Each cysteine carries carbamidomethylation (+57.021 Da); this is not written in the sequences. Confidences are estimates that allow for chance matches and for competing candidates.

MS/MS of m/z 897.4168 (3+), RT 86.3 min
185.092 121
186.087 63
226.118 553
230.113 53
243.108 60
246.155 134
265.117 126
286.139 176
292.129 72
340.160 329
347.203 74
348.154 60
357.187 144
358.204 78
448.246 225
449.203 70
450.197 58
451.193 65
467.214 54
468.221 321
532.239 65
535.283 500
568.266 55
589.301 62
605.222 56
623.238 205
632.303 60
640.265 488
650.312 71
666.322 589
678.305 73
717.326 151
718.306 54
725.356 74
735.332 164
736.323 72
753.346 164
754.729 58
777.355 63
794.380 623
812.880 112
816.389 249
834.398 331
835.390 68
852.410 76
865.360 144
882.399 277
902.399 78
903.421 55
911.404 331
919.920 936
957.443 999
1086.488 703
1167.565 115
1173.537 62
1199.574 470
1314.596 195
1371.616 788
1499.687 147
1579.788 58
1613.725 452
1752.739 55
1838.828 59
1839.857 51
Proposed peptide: TTTYTQGVPQNQGDLEYQMSTTAR [99%]
Modifications: none | Error: -0.1 ppm | Share of listed intensity explained: 82% | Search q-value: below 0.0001 | Neutral mass: 2689.229 Da
What each peak is:
185.092 121 b2-H2O
186.087 63 int(QG)
226.118 553 int(PQ)
230.113 53 int(TQ)
243.108 60 int(QN)
246.155 134 y2
265.117 126 int(TY)
286.139 176 b3-H2O
292.129 72 int(YQ)
340.160 329 int(PQN)
347.203 74 y3
348.154 60 unassigned
357.187 144 unassigned
358.204 78 unassigned
448.246 225 y4
449.203 70 b4-H2O
450.197 58 int(YTQG)
451.193 65 unassigned
467.214 54 b4
468.221 321 int(PQNQ)
532.239 65 unassigned
535.283 500 y5
568.266 55 b5
589.301 62 unassigned
605.222 56 unassigned
623.238 205 unassigned
632.303 60 unassigned
640.265 488 int(PQNQGD)
650.312 71 unassigned
666.322 589 y6
678.305 73 b6-H2O
717.326 151 unassigned
718.306 54 unassigned
725.356 74 unassigned
735.332 164 b7-H2O
736.323 72 b7-NH3
753.346 164 b7
754.729 58 unassigned
777.355 63 y7-NH3
794.380 623 y7
812.880 112 unassigned
816.389 249 unassigned
834.398 331 b8-H2O
835.390 68 b8-NH3
852.410 76 b8
865.360 144 unassigned
882.399 277 unassigned
902.399 78 unassigned
903.421 55 unassigned
911.404 331 y16-NH3++
919.920 936 y16++
957.443 999 y8
1086.488 703 y9
1167.565 115 unassigned
1173.537 62 b11-H2O
1199.574 470 y10
1314.596 195 y11
1371.616 788 y12
1499.687 147 y13
1579.788 58 unassigned
1613.725 452 y14
1752.739 55 unassigned
1838.828 59 y16
1839.857 51 unassigned

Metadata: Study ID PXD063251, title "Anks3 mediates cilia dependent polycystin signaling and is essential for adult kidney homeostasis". The sample is from Mus musculus. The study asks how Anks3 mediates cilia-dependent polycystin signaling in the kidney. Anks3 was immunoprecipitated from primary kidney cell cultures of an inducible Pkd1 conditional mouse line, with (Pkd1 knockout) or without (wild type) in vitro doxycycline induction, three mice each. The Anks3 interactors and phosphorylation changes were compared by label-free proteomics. Experimental condition: strain: Pkd1 flox/flox; Pax8rtTA; TetOCre; material: primary kidney cell culture; extract: anti-Anks3 immunoprecipitate, 75 kDa gel band. Digestion was done with trypsin. Instrument | Q Exactive Plus.